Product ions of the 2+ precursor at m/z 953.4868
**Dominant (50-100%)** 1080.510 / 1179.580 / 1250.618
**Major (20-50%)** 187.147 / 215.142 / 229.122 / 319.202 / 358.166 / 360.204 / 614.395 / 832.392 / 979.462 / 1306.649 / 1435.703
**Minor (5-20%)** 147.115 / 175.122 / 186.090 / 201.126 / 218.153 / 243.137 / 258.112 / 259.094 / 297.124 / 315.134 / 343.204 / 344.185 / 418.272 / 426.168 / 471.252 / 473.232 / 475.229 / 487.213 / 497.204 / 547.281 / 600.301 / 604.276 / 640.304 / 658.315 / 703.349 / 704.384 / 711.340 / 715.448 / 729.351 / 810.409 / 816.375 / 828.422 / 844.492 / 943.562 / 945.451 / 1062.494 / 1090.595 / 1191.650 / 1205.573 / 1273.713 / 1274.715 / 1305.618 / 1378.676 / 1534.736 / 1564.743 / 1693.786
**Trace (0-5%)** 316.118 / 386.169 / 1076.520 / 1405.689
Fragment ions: 147.115 [y1], 201.126 [a2], 218.153 [y2], 229.122 [b2], 319.202 [y3], 358.166 [b3], 418.272 [y4], 471.252 [b4], 487.213 [internal-ELED], 600.301 [b5], 614.395 [y6], 715.448 [y7], 816.375 [b7], 844.492 [y8], 943.562 [y9], 1090.595 [y10], 1191.650 [y11]
ID: DLELEDTM(ox)VETPVVTAK (confident, 99%)
Modified residues: oxidation on M8
Elemental formula: C81H136N18O32S
From protein: Uracil phosphoribosyltransferase (upp, A0A2X0SG18)
Neutral mass: 1904.959 Da
Stretches of unproven order: D1-L2, P12-V13
Looks chimeric with: TLEEGQAVTFEVEDGQR (2+, m/z 954.47): 175.122 [y1], 215.142 [b2], 344.185 [b3], 360.204 [y3], 473.232 [b4], 475.229 [y4], 604.276 [y5], 658.315 [b6], 703.349 [y6], 729.351 [b7], 828.422 [b8], 832.392 [y7], 979.462 [y8], 1080.510 [y9], 1179.580 [y10], 1250.618 [y11], 1378.676 [y12], 1435.703 [y13], 1564.743 [y14], 1693.786 [y15]

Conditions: The sample: material: bacterial cells; medium: meat simulation medium; time: exponential growth phase. Enzyme: trypsin. Run on Q Exactive HF-X, fragmented with HCD.